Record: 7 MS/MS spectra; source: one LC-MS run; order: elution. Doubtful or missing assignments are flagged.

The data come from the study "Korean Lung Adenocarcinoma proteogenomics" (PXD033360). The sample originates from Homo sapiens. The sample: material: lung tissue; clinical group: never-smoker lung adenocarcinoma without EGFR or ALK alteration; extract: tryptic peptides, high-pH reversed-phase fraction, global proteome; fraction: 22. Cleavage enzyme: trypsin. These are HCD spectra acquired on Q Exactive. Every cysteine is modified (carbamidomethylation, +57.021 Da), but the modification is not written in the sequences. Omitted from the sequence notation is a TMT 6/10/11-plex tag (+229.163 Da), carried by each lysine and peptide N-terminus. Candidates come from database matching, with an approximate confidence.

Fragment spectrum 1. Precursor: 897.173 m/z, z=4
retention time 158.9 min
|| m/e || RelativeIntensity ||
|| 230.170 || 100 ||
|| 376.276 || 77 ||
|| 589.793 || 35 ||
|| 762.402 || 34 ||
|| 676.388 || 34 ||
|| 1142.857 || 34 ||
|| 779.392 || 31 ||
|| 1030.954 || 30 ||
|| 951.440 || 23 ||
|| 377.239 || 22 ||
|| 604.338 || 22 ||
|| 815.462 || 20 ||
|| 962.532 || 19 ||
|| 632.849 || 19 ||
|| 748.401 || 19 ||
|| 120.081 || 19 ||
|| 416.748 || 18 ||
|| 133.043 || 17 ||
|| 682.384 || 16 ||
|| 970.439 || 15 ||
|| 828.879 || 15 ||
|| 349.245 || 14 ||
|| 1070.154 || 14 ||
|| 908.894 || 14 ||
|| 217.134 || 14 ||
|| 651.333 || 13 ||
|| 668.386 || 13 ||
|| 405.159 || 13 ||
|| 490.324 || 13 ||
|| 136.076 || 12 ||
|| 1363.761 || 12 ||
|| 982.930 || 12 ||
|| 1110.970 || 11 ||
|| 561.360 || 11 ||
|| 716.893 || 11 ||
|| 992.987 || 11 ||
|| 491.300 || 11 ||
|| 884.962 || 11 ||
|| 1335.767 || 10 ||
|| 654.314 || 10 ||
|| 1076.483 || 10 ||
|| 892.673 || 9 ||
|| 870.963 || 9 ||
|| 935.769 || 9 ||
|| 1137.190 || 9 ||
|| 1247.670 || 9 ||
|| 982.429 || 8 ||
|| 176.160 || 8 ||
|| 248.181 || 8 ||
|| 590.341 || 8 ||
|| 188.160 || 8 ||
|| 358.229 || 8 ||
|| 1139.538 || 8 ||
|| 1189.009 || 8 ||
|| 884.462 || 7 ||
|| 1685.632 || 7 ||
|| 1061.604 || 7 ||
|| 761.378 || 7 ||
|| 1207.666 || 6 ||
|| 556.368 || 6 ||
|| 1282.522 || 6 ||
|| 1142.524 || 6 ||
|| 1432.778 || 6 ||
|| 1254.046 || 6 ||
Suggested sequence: FLADRFVEGVCPFCGYEEARGDQCDK isolated at M+2, 99%
Protein's organism: Homo sapiens
Labelled peaks: 120.081 -> F immonium | 133.043 -> C(cam) immonium | 136.076 -> Y immonium | 230.170 -> whole tag | 349.245 -> a1 | 376.276 -> y1 | 377.239 -> b1 | 405.159 -> int. CPF | 416.748 -> b5++ | 490.324 -> b2 | 491.300 -> y2 | 561.360 -> b3 | 589.793 -> y8++ | 604.338 -> b8++ | 632.849 -> b9++ | 651.333 -> y3 | 654.314 -> y9++ | 676.388 -> b4 | 682.384 -> b10++ | 761.378 -> y4-H2O | 762.402 -> b11++ | 779.392 -> y4 | 815.462 -> b5-NH3 | 828.879 -> y12++ | 884.462 -> b13++ | 884.962 -> b13++ isotope | 908.894 -> y13++ | 935.769 -> b22+++ | 951.440 -> y6 | 962.532 -> b6-NH3 | 982.429 -> y14++ | 982.930 -> y14++ isotope | 992.987 -> b15++ | 1030.954 -> y15++ | 1061.604 -> b7-NH3 | 1110.970 -> y16++ | 1189.009 -> y18++ | 1207.666 -> b8 | 1247.670 -> b9-NH3 | 1335.767 -> a10 | 1363.761 -> b10

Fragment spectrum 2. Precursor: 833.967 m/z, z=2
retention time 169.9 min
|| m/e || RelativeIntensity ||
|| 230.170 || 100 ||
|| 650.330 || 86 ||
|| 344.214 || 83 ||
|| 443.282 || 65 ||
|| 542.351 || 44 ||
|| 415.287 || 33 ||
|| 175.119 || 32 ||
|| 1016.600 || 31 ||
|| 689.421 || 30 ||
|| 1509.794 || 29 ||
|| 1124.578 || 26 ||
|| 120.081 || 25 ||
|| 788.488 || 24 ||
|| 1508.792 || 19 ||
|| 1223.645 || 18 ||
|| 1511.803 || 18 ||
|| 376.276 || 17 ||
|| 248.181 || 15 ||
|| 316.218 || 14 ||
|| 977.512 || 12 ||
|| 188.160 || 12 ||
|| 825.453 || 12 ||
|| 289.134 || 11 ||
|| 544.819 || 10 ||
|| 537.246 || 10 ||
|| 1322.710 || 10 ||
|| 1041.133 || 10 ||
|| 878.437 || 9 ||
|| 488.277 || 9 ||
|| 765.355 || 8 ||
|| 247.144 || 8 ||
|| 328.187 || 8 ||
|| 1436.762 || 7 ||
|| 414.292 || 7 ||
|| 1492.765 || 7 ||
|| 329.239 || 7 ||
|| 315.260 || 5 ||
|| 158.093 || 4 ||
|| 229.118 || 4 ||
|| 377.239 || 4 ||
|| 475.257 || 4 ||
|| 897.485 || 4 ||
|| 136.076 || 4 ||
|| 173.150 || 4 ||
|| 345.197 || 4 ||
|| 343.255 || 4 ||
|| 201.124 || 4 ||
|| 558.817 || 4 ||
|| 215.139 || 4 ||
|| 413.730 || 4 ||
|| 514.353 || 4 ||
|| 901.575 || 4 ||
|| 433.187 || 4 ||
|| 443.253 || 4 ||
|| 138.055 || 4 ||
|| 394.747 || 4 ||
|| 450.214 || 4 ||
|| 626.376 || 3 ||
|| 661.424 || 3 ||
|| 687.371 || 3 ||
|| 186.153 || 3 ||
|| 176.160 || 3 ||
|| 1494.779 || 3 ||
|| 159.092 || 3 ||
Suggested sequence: NVVFVIDISGSMR isolated at M+1, 99%
Protein's organism: Homo sapiens
Labelled peaks: 120.081 -> F immonium | 158.093 -> y1-NH3 | 175.119 -> y1 | 201.124 -> int. IS | 229.118 -> int. ID | 230.170 -> whole tag | 247.144 -> int. VF | 289.134 -> y2-NH3 | 316.218 -> a1 | 328.187 -> int. VID | 344.214 -> b1 | 415.287 -> a2 | 433.187 -> y4-NH3 | 443.282 -> b2 | 450.214 -> y4 | 475.257 -> int. FVID | 514.353 -> a3 | 537.246 -> y5 | 542.351 -> b3 | 650.330 -> y6 | 661.424 -> a4 | 689.421 -> b4 | 765.355 -> y7 | 788.488 -> b5 | 878.437 -> y8 | 901.575 -> b6 | 977.512 -> y9 | 1016.600 -> b7 | 1124.578 -> y10 | 1223.645 -> y11 | 1322.710 -> y12

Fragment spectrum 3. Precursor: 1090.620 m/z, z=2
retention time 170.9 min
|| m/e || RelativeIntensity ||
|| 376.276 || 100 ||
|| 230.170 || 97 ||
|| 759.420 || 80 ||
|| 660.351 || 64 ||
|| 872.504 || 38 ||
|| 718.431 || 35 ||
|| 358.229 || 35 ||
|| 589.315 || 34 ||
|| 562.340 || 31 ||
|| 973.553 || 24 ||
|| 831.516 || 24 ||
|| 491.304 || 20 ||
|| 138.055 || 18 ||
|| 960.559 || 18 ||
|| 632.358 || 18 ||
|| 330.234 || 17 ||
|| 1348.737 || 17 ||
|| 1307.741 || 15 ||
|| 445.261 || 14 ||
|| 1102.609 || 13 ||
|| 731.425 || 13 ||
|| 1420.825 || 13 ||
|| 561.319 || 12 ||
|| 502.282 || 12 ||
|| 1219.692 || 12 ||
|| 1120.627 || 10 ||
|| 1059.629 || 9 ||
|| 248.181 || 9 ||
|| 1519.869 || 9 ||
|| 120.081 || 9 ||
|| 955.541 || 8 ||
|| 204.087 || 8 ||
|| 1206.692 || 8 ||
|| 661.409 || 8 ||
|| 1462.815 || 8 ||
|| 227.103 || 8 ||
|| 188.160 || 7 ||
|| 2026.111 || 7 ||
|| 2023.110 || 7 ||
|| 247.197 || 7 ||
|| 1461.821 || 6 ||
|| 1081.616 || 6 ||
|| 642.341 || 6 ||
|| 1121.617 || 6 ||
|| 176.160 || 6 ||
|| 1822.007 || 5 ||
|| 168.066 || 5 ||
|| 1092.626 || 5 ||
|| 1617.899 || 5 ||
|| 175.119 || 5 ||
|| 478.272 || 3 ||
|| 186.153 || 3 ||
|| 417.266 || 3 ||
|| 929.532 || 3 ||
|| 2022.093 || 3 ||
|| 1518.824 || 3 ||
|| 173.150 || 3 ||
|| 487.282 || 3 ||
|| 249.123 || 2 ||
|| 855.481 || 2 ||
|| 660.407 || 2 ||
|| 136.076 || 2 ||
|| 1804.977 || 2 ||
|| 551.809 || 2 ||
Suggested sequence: QSGSAVITFVEIGVADK isolated at M+1, 99%
Protein's organism: Homo sapiens
Labelled peaks: 120.081 -> F immonium | 230.170 -> whole tag | 249.123 -> int. TF | 330.234 -> a1 | 358.229 -> b1 | 376.276 -> y1 | 417.266 -> a2 | 445.261 -> b2 | 491.304 -> y2 | 502.282 -> b3 | 561.319 -> a4 | 562.340 -> y3 | 589.315 -> b4 | 632.358 -> a5 | 642.341 -> b5-H2O | 660.351 -> b5 | 661.409 -> y4 | 718.431 -> y5 | 731.425 -> a6 | 759.420 -> b6 | 831.516 -> y6 | 855.481 -> b7-NH3 | 872.504 -> b7 | 955.541 -> b8-H2O | 960.559 -> y7 | 973.553 -> b8 | 1059.629 -> y8 | 1081.616 -> parent-NH3++ | 1092.626 -> a9 | 1102.609 -> b9-H2O | 1120.627 -> b9 | 1206.692 -> y9 | 1219.692 -> b10 | 1307.741 -> y10 | 1348.737 -> b11 | 1420.825 -> y11 | 1461.821 -> b12 | 1462.815 -> b12 isotope | 1518.824 -> b13 | 1617.899 -> b14 | 1804.977 -> y16-NH3 | 1822.007 -> y16

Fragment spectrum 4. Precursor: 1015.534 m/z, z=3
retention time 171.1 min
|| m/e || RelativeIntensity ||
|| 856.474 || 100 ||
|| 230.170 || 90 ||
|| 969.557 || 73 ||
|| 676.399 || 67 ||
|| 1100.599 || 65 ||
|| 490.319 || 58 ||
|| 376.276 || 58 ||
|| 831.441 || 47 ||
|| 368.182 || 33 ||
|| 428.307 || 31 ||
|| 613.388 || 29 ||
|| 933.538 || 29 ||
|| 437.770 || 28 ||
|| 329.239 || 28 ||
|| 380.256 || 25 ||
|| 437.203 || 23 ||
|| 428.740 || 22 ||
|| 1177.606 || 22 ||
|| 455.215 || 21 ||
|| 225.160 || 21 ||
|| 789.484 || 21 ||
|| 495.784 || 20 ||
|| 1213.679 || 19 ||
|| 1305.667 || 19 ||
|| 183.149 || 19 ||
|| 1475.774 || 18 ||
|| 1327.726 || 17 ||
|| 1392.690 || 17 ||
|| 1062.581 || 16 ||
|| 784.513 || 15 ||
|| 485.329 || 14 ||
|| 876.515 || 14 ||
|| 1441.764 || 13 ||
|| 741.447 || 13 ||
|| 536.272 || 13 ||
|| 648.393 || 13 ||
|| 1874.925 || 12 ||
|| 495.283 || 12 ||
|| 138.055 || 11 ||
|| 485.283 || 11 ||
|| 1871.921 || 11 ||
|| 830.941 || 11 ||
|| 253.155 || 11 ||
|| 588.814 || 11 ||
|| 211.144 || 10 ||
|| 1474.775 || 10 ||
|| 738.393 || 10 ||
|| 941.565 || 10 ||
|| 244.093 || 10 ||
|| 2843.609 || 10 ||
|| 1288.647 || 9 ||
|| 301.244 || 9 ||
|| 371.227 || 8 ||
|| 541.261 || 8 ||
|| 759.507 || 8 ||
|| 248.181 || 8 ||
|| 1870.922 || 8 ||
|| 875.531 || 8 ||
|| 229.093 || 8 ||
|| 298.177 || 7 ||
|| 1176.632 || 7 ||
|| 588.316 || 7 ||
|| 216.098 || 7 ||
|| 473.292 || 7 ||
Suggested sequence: VVGQQDLMINNPLSQDEGSLWNK isolated at M+1, 98%
Protein's organism: Homo sapiens
Labelled peaks: 183.149 -> int. PL-CO | 211.144 -> int. PL | 216.098 -> int. SQ | 229.093 -> int. NN | 230.170 -> whole tag | 244.093 -> int. QD | 298.177 -> int. PLS | 301.244 -> a1 | 329.239 -> b1 | 376.276 -> y1 | 428.307 -> b2 | 473.292 -> y2-NH3 | 485.329 -> b3 | 490.319 -> y2 | 541.261 -> int. PLSQD | 613.388 -> b4 | 676.399 -> y3 | 741.447 -> b5 | 789.484 -> y4 | 856.474 -> b6 | 876.515 -> y5 | 933.538 -> y6 | 941.565 -> a7 | 969.557 -> b7 | 1062.581 -> y7 | 1100.599 -> b8 | 1177.606 -> y8 | 1213.679 -> b9 | 1288.647 -> y9-NH3 | 1305.667 -> y9 | 1327.726 -> b10 | 1392.690 -> y10 | 1441.764 -> b11

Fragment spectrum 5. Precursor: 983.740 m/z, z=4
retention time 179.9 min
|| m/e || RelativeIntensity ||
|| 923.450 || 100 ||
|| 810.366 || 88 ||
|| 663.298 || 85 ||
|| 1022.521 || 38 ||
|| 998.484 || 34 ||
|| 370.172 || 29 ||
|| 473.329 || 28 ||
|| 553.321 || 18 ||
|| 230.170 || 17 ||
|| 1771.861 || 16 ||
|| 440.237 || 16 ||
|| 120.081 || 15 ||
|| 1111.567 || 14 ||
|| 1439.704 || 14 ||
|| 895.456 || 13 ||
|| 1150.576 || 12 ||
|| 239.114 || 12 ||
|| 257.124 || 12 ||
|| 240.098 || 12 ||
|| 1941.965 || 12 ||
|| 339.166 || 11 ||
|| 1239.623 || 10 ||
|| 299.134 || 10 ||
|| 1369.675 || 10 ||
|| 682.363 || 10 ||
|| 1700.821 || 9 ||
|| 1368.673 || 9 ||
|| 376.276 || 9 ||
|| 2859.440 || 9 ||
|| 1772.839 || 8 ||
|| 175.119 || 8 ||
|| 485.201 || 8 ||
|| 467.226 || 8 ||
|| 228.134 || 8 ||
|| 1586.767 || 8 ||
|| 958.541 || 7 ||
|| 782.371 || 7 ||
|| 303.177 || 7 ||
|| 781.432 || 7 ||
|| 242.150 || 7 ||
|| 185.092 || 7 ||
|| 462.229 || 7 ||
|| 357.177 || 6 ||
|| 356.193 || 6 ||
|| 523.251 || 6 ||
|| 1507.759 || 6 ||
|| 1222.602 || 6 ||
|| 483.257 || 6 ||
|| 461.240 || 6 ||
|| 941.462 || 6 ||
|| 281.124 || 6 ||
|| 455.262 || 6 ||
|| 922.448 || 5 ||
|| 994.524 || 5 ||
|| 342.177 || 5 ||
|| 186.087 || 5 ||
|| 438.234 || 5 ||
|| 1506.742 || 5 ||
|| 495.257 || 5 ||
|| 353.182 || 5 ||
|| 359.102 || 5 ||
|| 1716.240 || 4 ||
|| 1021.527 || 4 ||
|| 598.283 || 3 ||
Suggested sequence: ACSDFLVQQLDPSN(deam)AIGIANFAEQIGCVELHQR isolated at M+1, 45%; alternatively ACSDFLVQQLDPSNAIGIANFAEQIGCVELHQR isolated at M+2, 40%
Protein's organism: Homo sapiens
Labelled peaks (first sequence): 120.081 -> F immonium | 175.119 -> y1 | 185.092 -> int. PS | 186.087 -> int. AN | 228.134 -> int. VQ | 230.170 -> whole tag | 242.150 -> int. QL | 257.124 -> int. QQ | 303.177 -> y2 | 356.193 -> int. VQQ | 357.177 -> int. QLD | 440.237 -> y3 | 461.240 -> b2 | 462.229 -> y7-H2O++ | 553.321 -> y4 | 663.298 -> b4 | 682.363 -> y5 | 781.432 -> y6 | 782.371 -> a5 | 810.366 -> b5 | 895.456 -> a6 | 923.450 -> b6 | 941.462 -> y7 | 994.524 -> a7 | 998.484 -> y8 | 1022.521 -> b7 | 1111.567 -> y9 | 1150.576 -> b8 | 1222.602 -> y10-NH3 | 1239.623 -> y10 | 1368.673 -> y11 | 1369.675 -> y11 isotope | 1439.704 -> y12 | 1506.742 -> b11 | 1586.767 -> y13 | 1700.821 -> y14 | 1771.861 -> y15 | 1941.965 -> y17

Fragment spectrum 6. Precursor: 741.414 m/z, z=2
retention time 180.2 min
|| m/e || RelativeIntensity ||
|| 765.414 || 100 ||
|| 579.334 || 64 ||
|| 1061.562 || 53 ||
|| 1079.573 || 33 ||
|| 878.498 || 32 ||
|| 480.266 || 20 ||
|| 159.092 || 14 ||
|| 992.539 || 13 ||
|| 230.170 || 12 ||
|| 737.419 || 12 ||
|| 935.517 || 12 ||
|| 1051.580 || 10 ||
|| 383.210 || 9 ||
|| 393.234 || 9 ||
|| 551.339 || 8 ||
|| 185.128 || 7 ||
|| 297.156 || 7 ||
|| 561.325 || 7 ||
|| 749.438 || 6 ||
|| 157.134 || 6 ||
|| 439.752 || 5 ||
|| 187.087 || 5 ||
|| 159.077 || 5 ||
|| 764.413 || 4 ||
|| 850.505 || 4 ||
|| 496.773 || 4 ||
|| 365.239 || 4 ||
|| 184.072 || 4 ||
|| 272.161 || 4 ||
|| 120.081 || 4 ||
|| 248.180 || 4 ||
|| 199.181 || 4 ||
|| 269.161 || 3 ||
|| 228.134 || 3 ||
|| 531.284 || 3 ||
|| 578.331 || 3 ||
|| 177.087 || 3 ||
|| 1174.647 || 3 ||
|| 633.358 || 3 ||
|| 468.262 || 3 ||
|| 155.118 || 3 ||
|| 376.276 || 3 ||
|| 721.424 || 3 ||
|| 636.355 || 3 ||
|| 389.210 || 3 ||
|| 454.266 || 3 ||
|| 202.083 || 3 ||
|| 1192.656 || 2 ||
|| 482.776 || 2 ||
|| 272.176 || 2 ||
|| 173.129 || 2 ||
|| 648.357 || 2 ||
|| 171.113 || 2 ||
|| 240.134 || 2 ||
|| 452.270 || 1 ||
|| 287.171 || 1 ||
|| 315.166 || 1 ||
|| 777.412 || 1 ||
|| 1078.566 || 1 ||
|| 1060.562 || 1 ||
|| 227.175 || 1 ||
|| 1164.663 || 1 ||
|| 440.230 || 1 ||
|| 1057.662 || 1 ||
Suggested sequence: YSVWIGGSILAS, 99%
Labelled peaks: 157.134 -> int. LA-CO | 159.077 -> y2-H2O | 159.092 -> W immonium | 171.113 -> int. IG | 177.087 -> y2 | 184.072 -> int. GGS-H2O | 185.128 -> int. LA | 199.181 -> int. IL-CO | 202.083 -> int. GGS | 227.175 -> int. IL | 228.134 -> int. IGG | 230.170 -> whole tag | 272.161 -> y3-H2O | 315.166 -> int. IGGS | 365.239 -> a1 | 393.234 -> b1 | 452.270 -> a2 | 480.266 -> b2 | 551.339 -> a3 | 561.325 -> b3-H2O | 579.334 -> b3 | 737.419 -> a4 | 765.414 -> b4 | 850.505 -> a5 | 878.498 -> b5 | 935.517 -> b6 | 992.539 -> b7 | 1051.580 -> a8 | 1061.562 -> b8-H2O | 1079.573 -> b8 | 1164.663 -> a9 | 1174.647 -> b9-H2O | 1192.656 -> b9

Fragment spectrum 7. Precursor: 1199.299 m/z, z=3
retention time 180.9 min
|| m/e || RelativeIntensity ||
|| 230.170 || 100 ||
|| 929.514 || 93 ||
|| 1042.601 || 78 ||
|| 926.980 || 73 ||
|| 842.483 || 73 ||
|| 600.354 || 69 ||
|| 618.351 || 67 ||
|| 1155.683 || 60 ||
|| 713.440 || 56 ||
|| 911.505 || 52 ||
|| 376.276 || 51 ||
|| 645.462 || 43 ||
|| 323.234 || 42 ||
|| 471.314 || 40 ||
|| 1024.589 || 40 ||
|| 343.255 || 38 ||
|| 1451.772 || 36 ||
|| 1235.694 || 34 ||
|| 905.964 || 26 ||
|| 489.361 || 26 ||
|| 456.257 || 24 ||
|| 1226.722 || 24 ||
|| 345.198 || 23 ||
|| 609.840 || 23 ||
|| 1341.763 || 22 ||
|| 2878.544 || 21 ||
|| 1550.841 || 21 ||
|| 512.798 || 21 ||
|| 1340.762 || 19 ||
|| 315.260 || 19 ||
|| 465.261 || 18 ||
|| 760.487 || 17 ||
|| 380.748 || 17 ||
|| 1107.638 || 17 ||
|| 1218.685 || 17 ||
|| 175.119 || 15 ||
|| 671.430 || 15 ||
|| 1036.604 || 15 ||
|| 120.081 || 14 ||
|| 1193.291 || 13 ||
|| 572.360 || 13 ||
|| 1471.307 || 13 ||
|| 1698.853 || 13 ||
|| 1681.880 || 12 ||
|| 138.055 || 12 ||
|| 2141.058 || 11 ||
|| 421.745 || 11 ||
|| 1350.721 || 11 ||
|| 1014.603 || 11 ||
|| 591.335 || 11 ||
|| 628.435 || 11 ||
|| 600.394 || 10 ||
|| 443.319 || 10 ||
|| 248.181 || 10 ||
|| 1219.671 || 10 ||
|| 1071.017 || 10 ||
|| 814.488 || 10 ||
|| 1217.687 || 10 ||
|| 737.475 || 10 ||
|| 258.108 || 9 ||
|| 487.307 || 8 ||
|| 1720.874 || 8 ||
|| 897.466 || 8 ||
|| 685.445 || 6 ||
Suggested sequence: LQELESLIANLGTGDEMVTDQAFEDRLK isolated at M+2, 99%
Protein's organism: Homo sapiens
Labelled peaks: 120.081 -> F immonium | 230.170 -> whole tag | 258.108 -> int. QE | 315.260 -> a1 | 323.234 -> y3++ | 343.255 -> b1 | 376.276 -> y1 | 380.748 -> y4++ | 443.319 -> a2 | 471.314 -> b2 | 489.361 -> y2 | 572.360 -> a3 | 600.354 -> b3 | 609.840 -> y8-NH3++ | 618.351 -> y8++ | 628.435 -> y3-NH3 | 645.462 -> y3 | 685.445 -> a4 | 713.440 -> b4 | 760.487 -> y4 | 814.488 -> a5 | 842.483 -> b5 | 905.964 -> y13++ | 911.505 -> b6-H2O | 929.514 -> b6 | 1014.603 -> a7 | 1024.589 -> b7-H2O | 1036.604 -> y6 | 1042.601 -> b7 | 1071.017 -> y17++ | 1107.638 -> y7 | 1155.683 -> b8 | 1217.687 -> y8-H2O | 1218.685 -> y8-H2O isotope | 1226.722 -> b9 | 1235.694 -> y8 | 1340.762 -> b10 | 1341.763 -> b10 isotope | 1350.721 -> y9 | 1451.772 -> y10 | 1550.841 -> y11 | 1681.880 -> y12 | 2141.058 -> y17